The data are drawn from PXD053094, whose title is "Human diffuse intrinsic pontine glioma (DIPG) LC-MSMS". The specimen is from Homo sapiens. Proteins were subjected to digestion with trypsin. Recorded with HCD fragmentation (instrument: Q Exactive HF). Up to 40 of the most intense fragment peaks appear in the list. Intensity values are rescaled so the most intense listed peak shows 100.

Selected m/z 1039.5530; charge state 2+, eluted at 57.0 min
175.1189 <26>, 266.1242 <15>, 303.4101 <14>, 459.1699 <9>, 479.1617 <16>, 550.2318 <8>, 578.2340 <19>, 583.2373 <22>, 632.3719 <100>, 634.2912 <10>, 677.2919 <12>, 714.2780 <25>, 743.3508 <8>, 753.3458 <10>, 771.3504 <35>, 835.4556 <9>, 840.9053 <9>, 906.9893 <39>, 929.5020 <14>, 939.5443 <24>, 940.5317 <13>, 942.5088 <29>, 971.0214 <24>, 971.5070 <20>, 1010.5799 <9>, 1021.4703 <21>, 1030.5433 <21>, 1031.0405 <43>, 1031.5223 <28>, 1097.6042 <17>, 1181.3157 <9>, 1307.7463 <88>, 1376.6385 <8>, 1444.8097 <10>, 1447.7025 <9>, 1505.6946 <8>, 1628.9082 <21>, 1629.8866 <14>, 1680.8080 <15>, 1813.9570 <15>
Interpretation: HGAPSPSHPISAPQAAAAAALR (confidence 90%)
Modified residues: none
Chemical formula: C90H144N30O27
Calculated monoisotopic mass: 2077.0817 Da
Error: +4.7 ppm
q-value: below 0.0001
Source protein: Nuclear pore complex protein Nup214 (NUP214, P35658)
Neutral mass: 2077.091 Da
Residues the ladder does not order: P4-S5, P6-S7, P9-I10, P13-L21
Assigned peaks:
175.1189 <26> "y1", 266.1242 <15> "b3", 303.4101 <14> "unknown", 459.1699 <9> "unknown", 479.1617 <16> "unknown", 550.2318 <8> "unknown", 578.2340 <19> "unknown", 583.2373 <22> "unknown", 632.3719 <100> "unknown", 634.2912 <10> "b7", 677.2919 <12> "unknown", 714.2780 <25> "unknown", 743.3508 <8> "unknown", 753.3458 <10> "b8-H2O", 771.3504 <35> "b8", 835.4556 <9> "unknown", 840.9053 <9> "unknown", 906.9893 <39> "y19²⁺", 929.5020 <14> "unknown", 939.5443 <24> "y10", 940.5317 <13> "unknown", 942.5088 <29> "y20²⁺", 971.0214 <24> "y21²⁺", 971.5070 <20> "unknown", 1010.5799 <9> "y11", 1021.4703 <21> "unknown", 1030.5433 <21> "p-H2O²⁺", 1031.0405 <43> "p-NH3²⁺", 1031.5223 <28> "unknown", 1097.6042 <17> "y12", 1181.3157 <9> "unknown", 1307.7463 <88> "y14", 1376.6385 <8> "unknown", 1444.8097 <10> "y15", 1447.7025 <9> "unknown", 1505.6946 <8> "unknown", 1628.9082 <21> "y17", 1629.8866 <14> "unknown", 1680.8080 <15> "unknown", 1813.9570 <15> "unknown"